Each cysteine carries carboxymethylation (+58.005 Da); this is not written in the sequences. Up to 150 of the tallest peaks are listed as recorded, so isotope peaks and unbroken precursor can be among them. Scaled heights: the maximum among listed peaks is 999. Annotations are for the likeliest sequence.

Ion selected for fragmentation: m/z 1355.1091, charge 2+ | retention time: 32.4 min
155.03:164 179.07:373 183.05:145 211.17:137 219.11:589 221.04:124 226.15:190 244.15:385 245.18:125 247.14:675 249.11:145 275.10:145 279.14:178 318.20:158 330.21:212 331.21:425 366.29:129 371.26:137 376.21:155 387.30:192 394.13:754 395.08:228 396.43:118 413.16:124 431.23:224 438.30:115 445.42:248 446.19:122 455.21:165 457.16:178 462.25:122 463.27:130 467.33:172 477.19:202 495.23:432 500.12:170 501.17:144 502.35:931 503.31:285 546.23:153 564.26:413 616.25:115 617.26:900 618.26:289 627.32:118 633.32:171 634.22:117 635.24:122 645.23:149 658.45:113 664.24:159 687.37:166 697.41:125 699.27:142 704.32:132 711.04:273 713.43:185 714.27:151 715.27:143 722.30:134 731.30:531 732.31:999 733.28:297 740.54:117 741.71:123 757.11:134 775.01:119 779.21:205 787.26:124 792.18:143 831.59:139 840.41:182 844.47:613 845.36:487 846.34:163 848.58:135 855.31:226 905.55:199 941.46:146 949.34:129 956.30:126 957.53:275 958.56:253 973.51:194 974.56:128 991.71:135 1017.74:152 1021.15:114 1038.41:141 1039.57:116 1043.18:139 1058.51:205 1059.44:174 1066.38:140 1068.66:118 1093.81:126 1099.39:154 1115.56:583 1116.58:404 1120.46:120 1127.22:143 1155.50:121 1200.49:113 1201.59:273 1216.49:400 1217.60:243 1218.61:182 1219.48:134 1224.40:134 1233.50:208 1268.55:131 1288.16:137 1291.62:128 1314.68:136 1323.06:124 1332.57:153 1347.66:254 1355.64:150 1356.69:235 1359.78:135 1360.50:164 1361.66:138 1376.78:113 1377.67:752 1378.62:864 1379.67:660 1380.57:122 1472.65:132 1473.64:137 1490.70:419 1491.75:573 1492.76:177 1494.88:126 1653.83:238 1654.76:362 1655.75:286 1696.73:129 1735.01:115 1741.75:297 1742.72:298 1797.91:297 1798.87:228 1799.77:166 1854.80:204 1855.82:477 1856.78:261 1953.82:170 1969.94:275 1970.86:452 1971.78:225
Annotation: 244.15 = y2 +PK, 331.21 = y3 +S, 502.35 = y5 +GN, 617.26 = y6 +N[+0.9840], 731.30 = y7 +N, 844.47 = y8 +L, 957.53 = y9 +L, 1058.51 = y10 +T, 1115.56 = y11 +G, 1216.49 = y12 +T, 1377.67 = y13 +C, 1490.70 = y14 +I, 1653.83 = y15 +Y, 1797.91 = y17 +GS, 1854.80 = y18 +G, 1969.94 = y19 +D, 1021.15 = y20(2+) +A, 247.14 = b2 +M[+15.9949]V, 394.13 = b3 +F, 495.23 = b4 +T, 855.31 = b8, 1219.48 = b12, 1332.57 = b13 +I, 226.15 = y2-H2O, 1472.65 = y14-H2O, 1473.64 = y14-NH3, 376.21 = b3-H2O, 477.19 = b4-H2O, 564.26 = b5-H2O, 722.30 = b7-H2O, 1038.41 = b11-H2O, 219.11 = a2, 941.46 = a10, 395.08 = b3+i, 503.31 = y5+i, 618.26 = y6+i, 1039.57 = b11-H2O+i, 1059.44 = y10+i, 1116.58 = y11+i, 1217.60 = y12+i, 1798.87 = y17+i
Match: M[+15.9949]VFTSSADGGSYICTGTLLNN[+0.9840]GNSPK
ID confidence: 0.95
Modifications: oxidation on M1 and deamidation on N21 | Calculated monoisotopic mass: 2708.1946 Da | Mass error: +3.4 ppm | Backbone bonds with an ion: 20 of 25 | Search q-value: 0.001 | Observed mass: 2708.204 Da | Residues the ladder does not order: M1-V2, G10-S11, G22-N23, P25-K26

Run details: The protease here was trypsin. MS2 spectra: HCD, acquired on Orbitrap Fusion Lumos. The fragment scans are low resolution (about ±0.5 m/z).